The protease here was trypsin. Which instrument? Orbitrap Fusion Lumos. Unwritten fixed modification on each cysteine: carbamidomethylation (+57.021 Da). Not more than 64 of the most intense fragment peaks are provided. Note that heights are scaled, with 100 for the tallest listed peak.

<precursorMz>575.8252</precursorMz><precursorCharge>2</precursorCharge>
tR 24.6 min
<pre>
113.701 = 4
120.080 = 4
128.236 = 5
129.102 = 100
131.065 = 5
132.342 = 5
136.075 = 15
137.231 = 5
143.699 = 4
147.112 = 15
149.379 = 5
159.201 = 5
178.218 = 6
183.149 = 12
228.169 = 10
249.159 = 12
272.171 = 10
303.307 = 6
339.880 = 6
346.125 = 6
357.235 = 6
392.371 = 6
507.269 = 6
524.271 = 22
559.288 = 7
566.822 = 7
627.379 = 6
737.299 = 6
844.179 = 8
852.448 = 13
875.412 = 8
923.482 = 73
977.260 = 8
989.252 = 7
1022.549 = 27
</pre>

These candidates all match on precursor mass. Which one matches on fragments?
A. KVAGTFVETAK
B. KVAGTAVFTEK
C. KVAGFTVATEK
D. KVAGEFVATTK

B fits best.

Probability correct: 0.99
Assignments: {"Imm-F": 120.080, "y1-H2O+": 129.102, "y1+": 147.112, "b2+": 228.169, "y4+": 524.271, "precursor-H2O++": 566.822, "b7+": 627.379, "y8+": 852.448, "y9+": 923.482, "y10+": 1022.549}